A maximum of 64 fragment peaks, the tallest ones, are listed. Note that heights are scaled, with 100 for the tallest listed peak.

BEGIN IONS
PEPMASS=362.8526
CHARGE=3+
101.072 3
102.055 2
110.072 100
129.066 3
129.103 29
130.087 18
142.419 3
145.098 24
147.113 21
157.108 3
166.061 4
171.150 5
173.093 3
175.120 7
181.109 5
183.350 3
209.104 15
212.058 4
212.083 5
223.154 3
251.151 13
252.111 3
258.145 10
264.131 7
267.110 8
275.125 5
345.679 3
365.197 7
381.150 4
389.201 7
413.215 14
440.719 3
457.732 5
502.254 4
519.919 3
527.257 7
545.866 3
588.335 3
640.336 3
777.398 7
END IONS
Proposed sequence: TAHHNIHEK
How sure: 98%
Share of listed intensity explained: 80% | Cleavages seen: 5 of 8 | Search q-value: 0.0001 | Organism: Bacillus subtilis
Fragment ions:
| m/z | ion |
|---|---|
| 147.11 | y1 |
| 413.22 | y3 |
| 640.34 | y5 |
| 777.40 | y6 |
| 389.20 | y6^2+ |
| 457.73 | y7^2+ |
| 173.09 | b2 |
| 129.10 | y1-H2O |
| 130.09 | y1-NH3 |
| 258.15 | y2-H2O |
| 145.10 | a2 |
| 181.11 | int AH-CO |
| 209.10 | int AH |
| 223.15 | int IH-CO |
| 251.15 | int IH |
| 252.11 | int HN |
| 267.11 | int HE |
| 275.13 | int HH |
| 502.25 | int HHNI |
| 102.06 | immonium E |
| 110.07 | immonium H |

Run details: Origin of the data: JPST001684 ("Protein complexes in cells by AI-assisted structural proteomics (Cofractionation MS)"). Sample: Bacillus subtilis subsp. subtilis str. 168. Recorded for this sample: strain: 168. The digestion used trypsin. Spectra were acquired on Q Exactive.